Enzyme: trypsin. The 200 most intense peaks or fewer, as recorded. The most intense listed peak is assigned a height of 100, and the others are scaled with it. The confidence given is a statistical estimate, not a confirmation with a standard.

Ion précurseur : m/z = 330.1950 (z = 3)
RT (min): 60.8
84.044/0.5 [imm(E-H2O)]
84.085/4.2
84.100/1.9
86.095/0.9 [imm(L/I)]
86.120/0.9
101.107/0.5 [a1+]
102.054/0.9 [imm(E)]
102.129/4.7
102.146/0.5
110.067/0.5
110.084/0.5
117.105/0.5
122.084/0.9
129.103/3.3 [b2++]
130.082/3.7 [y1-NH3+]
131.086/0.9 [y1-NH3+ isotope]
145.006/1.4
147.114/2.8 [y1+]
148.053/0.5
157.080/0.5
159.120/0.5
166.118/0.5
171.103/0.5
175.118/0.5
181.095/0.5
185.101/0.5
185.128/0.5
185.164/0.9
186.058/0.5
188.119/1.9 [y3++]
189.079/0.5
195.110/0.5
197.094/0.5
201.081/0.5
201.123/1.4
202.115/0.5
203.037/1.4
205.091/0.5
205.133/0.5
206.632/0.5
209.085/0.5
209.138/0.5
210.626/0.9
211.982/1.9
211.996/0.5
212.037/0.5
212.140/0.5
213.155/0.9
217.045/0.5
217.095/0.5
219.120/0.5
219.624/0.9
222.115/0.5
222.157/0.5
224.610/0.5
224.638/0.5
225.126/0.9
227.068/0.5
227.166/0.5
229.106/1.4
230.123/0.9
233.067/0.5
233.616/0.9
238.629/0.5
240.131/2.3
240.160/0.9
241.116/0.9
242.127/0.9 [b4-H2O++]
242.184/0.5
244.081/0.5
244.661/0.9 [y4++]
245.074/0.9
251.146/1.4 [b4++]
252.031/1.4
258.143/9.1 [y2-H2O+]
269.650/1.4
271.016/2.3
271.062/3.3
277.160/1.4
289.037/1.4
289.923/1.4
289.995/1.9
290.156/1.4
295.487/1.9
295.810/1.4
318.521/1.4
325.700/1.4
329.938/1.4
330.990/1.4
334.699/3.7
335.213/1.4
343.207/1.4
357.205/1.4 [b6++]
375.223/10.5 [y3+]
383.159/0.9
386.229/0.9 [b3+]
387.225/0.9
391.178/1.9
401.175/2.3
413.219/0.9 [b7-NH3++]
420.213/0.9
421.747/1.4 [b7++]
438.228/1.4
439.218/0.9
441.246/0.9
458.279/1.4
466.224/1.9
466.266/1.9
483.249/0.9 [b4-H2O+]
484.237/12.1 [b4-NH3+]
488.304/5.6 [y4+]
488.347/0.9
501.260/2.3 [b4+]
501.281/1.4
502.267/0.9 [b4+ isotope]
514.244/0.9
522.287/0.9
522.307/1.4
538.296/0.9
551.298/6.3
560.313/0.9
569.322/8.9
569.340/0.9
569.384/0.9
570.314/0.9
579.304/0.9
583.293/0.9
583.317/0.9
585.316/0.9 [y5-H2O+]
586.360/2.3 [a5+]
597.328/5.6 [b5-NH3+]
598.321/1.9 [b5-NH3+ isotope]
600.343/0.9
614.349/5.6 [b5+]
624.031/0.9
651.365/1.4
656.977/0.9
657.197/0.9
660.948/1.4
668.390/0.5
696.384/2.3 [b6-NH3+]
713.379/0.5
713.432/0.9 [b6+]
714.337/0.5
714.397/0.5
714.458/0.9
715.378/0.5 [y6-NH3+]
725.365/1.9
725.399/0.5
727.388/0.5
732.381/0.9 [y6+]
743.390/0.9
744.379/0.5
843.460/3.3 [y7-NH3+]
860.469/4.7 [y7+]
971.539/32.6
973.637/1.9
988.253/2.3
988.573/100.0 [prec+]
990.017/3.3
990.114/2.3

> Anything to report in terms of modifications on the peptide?
No modification to report.

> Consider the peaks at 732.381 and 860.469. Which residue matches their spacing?
The spacing comes out at 128.088. That corresponds to lysine (K), residue mass 128.095.

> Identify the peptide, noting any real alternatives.
KKEDLVEK
Reliability: 0.99

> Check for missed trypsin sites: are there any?
Missed cleavage count: 2; located after K1 and K2.

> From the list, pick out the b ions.
b2, b3, b4, b5, b6 and b7.